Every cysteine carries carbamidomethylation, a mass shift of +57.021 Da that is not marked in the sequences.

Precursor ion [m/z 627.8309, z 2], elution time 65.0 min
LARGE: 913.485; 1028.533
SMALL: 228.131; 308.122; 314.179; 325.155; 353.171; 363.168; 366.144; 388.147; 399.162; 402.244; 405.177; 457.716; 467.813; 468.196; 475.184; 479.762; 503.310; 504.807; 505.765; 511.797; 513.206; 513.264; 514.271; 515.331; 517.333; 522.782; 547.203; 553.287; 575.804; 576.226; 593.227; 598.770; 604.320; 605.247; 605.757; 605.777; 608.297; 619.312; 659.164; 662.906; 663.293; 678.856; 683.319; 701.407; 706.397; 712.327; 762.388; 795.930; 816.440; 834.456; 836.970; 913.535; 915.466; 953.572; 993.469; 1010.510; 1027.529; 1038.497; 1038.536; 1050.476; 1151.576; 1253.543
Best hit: NINPDWIGGIR
Posterior probability: 99%
PTMs: none
Formula: C56H87N17O16
Calculated monoisotopic mass: 1253.6517 Da
Share of listed intensity explained: 51%
Cleavages seen: 6 of 10
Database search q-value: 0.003
Protein match: SusC-like TonB-dependent receptor (Fjoh_0403, A5FMY7)
Organism: Flavobacterium johnsoniae
Precursor neutral mass: 1253.647 Da
Identified fragments: 402.244: y4, 515.331: y5, 701.407: y6, 816.440: y7, 913.485: y8, 1027.529: y9, 514.271: y9++, 228.131: b2, 1010.510: y9-NH3, 505.765: y9-NH3++, 325.155: b3-NH3, 314.179: a3, 619.312: prec-NH3++, 399.162: int. PDW, 513.206: int. NPDW

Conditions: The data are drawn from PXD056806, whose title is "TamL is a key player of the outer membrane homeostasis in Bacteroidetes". Organism of origin: Flavobacterium johnsoniae. The sample: medium: CYE medium. Proteins were cut into peptides with trypsin. Acquisition was done on timsTOF Pro.